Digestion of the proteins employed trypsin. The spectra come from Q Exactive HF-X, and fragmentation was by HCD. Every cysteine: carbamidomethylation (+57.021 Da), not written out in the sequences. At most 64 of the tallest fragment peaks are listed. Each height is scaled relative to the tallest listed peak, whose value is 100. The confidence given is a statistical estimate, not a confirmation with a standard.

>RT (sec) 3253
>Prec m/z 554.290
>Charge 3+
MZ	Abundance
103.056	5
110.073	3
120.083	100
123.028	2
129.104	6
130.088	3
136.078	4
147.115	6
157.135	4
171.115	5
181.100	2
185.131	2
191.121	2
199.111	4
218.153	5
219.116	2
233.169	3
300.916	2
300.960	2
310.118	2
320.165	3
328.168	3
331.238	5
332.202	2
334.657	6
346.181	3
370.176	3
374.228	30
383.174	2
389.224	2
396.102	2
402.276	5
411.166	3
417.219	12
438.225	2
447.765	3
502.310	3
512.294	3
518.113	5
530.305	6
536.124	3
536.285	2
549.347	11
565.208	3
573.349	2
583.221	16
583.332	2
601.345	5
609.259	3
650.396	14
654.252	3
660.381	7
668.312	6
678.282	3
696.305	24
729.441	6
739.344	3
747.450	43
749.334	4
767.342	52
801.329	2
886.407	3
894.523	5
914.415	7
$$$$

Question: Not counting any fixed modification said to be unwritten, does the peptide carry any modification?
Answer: Modifications to report: none.

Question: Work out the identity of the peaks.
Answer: 110.073 imm(H) | 120.083 imm(F) | 129.104 y1-H2O | 130.088 y1-NH3 | 147.115 y1 | 157.135 int. IA-CO | 171.115 int. PT-CO | 181.100 int. PT-H2O | 185.131 int. IA | 191.121 int. AF-CO | 199.111 int. PT | 218.153 y2 | 219.116 int. AF | 310.118 int. DHG | 320.165 int. TFA | 328.168 int. FPT-H2O | 331.238 y3 | 332.202 int. IAF | 346.181 int. FPT | 374.228 y7++ | 383.174 a4 | 402.276 y4 | 411.166 b4 | 417.219 int. AFPT | 447.765 y8++ | 530.305 int. PTFAL | 549.347 y5 | 565.208 b6-H2O | 583.221 b6 | 601.345 int. PTFALA | 650.396 y6 | 668.312 a7 | 696.305 b7 | 729.441 y7-H2O | 739.344 a8 | 747.450 y7 | 749.334 b8-H2O | 767.342 b8 | 894.523 y8 | 914.415 b9

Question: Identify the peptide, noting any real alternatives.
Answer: SADHGDIAFPTFALAK [0.99]

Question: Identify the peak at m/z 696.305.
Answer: The m/z 696.305 peak is b7, meaning the first 7 residues (SADHGDI), charge 1+.

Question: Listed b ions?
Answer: b4, b6, b7, b8 and b9.

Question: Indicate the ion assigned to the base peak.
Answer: m/z 120.083 corresponds to imm(F), i.e. the immonium ion of phenylalanine.